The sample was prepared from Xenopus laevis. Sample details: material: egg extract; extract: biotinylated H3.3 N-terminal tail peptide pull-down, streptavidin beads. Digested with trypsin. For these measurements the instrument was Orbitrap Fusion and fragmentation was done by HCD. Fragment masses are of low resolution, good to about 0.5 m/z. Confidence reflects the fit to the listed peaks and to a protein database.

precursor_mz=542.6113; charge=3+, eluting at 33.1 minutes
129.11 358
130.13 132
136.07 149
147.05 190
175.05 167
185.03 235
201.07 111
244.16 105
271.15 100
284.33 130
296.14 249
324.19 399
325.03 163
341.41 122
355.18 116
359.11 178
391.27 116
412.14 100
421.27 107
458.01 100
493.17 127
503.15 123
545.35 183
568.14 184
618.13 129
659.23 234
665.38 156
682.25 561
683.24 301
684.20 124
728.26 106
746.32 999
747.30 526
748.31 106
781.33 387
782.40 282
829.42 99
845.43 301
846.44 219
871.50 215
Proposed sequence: HWPFNVVSDSGRPK (99%)
Matched intensity: 58%
Cleavages seen: 9 of 13
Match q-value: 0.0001
Protein: Heat shock 70 kDa protein (hspa1l.S, Q8AVE2)
Protein positions: 89-102
Species: Xenopus laevis
Precursor neutral mass: 1624.812 Da
What each peak is:
129.11 358 y1-H2O
130.13 132 unknown
136.07 149 unknown
147.05 190 y1
175.05 167 unknown
185.03 235 unknown
201.07 111 unknown
244.16 105 y2
271.15 100 unknown
284.33 130 unknown
296.14 249 a2
324.19 399 b2
325.03 163 unknown
341.41 122 unknown
355.18 116 unknown
359.11 178 unknown
391.27 116 b6^2+
412.14 100 unknown
421.27 107 b3
458.01 100 unknown
493.17 127 unknown
503.15 123 unknown
545.35 183 unknown
568.14 184 b4
618.13 129 unknown
659.23 234 y6
665.38 156 unknown
682.25 561 b5
683.24 301 b5 M+1
684.20 124 unknown
728.26 106 unknown
746.32 999 y7
747.30 526 y7 M+1
748.31 106 unknown
781.33 387 b6
782.40 282 unknown
829.42 99 unknown
845.43 301 y8
846.44 219 unknown
871.50 215 unknown